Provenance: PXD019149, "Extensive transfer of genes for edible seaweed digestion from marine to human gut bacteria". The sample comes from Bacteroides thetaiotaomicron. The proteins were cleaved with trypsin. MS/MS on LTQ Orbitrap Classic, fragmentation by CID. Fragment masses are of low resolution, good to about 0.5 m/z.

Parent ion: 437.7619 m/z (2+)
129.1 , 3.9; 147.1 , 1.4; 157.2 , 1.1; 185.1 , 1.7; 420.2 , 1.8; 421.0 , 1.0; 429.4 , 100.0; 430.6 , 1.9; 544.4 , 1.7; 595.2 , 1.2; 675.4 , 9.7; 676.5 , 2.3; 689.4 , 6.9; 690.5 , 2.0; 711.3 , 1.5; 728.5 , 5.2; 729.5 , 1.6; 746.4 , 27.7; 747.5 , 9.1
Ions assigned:
m/z 129.1: y1-H2O
m/z 147.1: y1
m/z 675.4: y6
m/z 676.5: y6 13C
m/z 728.5: b7
m/z 746.4: y7
m/z 747.5: y7 13C
Sequence: KAMNIGLK, low or KAMNLGLK, low
Leucine and isoleucine cannot be told apart here.